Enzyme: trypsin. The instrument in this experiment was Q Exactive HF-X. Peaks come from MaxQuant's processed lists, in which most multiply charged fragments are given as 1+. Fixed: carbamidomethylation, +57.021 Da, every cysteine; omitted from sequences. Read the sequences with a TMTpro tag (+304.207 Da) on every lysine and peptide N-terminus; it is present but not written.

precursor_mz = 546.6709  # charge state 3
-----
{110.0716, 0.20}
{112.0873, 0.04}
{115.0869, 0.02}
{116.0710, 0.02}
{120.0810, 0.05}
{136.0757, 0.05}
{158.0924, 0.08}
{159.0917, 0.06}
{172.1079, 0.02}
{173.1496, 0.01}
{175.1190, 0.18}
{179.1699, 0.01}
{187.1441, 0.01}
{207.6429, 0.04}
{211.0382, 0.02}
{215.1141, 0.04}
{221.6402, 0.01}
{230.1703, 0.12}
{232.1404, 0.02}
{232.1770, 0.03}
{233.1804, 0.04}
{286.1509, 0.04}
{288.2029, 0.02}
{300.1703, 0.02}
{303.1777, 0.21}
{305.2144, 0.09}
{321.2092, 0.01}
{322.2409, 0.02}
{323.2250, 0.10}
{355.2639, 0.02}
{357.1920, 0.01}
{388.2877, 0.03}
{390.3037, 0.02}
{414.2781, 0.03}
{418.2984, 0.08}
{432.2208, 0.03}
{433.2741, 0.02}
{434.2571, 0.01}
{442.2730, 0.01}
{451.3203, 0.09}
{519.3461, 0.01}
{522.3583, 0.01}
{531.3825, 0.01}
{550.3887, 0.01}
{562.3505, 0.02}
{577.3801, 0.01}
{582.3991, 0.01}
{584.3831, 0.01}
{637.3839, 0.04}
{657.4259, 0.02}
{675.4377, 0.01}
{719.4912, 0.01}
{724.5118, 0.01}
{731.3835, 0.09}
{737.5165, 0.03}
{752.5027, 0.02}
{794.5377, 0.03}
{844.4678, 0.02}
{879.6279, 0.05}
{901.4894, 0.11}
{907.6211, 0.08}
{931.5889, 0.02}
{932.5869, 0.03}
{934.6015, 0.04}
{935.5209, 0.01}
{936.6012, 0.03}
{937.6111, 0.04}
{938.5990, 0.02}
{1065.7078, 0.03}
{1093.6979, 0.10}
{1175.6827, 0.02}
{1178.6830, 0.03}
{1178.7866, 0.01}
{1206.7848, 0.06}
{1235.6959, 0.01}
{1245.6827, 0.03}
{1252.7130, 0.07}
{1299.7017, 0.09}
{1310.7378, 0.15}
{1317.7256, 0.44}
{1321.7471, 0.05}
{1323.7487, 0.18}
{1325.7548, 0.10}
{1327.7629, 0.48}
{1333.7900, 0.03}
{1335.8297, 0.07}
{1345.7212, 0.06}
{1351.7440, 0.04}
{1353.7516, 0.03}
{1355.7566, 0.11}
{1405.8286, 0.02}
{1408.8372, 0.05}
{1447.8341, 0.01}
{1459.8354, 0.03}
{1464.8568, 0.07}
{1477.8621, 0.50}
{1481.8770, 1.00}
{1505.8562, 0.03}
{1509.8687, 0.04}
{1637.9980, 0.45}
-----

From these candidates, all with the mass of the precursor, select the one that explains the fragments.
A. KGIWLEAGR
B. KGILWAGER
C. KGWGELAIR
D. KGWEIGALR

A = KGIWLEAGR. The b and y ions that match come to 13 for A, 9 for B, 6 for C and 6 for D.

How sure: near certain
Annotated peaks:
| m/z | ion |
|---|---|
| 112.0873 | immonium R-NH3 |
| 158.0924 | y1-NH3+ |
| 159.0917 | immonium W |
| 175.1190 | y1+ |
| 215.1141 | y2-NH3+ |
| 232.1404 | y2+ |
| 286.1509 | y3-NH3+ |
| 303.1777 | y3+ |
| 305.2144 | tag ion |
| 357.1920 | y6-H2O++ |
| 432.2208 | y4+ |
| 731.3835 | y6+ |
| 737.5165 | b1+ |
| 794.5377 | b2+ |
| 844.4678 | y7+ |
| 879.6279 | a3+ |
| 901.4894 | y8+ |
| 907.6211 | b3+ |
| 1065.7078 | a4+ |
| 1093.6979 | b4+ |
| 1178.7866 | a5+ |
| 1206.7848 | b5+ |
| 1335.8297 | b6+ |
| 1637.9980 | p+ |